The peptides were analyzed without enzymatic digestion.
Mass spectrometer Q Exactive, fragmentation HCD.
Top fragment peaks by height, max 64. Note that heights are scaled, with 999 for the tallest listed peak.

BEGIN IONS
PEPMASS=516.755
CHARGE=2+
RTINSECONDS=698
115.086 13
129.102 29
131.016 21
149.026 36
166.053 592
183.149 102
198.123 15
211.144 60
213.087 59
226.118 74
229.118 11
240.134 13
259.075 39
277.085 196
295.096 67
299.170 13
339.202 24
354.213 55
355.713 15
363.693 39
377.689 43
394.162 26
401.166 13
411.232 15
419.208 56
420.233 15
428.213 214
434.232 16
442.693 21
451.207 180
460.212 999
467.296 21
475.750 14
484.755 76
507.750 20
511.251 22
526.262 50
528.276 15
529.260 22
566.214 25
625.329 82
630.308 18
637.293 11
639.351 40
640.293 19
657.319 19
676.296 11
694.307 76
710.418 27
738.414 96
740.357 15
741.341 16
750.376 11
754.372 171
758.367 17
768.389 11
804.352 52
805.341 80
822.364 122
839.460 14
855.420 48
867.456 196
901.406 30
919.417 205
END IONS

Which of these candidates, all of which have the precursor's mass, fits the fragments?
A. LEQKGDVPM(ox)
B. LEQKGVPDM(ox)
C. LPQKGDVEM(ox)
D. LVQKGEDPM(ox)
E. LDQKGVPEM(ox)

LPQKGDVEM(ox), choice C.

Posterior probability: 99%
Fragment annotation:
166.05: y1+
295.10: y2+
394.16: y3+
566.21: y5+
694.31: y6+
822.36: y7+
919.42: y8+
460.21: y8++
211.14: b2+
339.20: b3+
467.30: b4+
639.35: b6+
738.41: b7+
867.46: b8+
434.23: b8++
277.09: y2-H2O+
630.31: y6-CH4SO+
676.30: y6-H2O+
758.37: y7-CH4SO+
804.35: y7-H2O+
805.34: y7-NH3+
855.42: y8-CH4SO+
901.41: y8-H2O+
428.21: y8-CH4SO++
451.21: y8-H2O++
183.15: a2+
710.42: a7+
839.46: a8+
484.76: precursor-CH4SO++
507.75: precursor-H2O++
198.12: int. PQ-CO
226.12: int. PQ
229.12: int. VE
354.21: int. PQK
401.17: int. GDVE
411.23: int. PQKG
526.26: int. PQKGD
625.33: int. PQKGDV